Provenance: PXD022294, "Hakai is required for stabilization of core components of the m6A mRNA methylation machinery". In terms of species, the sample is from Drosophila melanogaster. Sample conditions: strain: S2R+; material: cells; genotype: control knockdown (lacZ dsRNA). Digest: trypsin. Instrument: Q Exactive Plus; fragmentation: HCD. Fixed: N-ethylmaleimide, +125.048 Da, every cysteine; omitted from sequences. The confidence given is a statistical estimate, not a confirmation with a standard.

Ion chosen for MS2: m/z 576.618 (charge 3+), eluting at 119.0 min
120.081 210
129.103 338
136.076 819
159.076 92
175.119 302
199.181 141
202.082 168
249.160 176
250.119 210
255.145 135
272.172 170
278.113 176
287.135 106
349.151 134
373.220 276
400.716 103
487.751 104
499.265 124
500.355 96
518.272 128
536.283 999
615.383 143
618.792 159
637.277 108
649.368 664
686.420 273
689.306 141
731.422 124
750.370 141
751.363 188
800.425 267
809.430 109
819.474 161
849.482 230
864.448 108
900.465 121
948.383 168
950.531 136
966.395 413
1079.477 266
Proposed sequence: YAHTN(deam)GYTGLLYTPR
Conf.: good
Chemical formula: C79H114N20O24; Calculated monoisotopic mass: 1726.8315 Da; Explained intensity: 51%; Cleavages seen: 7 of 14; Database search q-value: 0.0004; From protein: Chromosome transmission fidelity 4 (Ctf4, Q494K2); Residues: 10-24; Taxon: Drosophila melanogaster; Residues whose order the peaks leave open: Y1-T8
What each peak is: 536.28 is y4 | 136.08 is imm. Y | 649.37 is y5 | 966.40 is b9 | 175.12 is y1 | 373.22 is y3 | 1079.48 is b10 | 272.17 is y2 | 948.38 is b9-H2O | 819.47 is y7 | 255.15 is y2-NH3 | 518.27 is y4-H2O | 159.08 is internal TG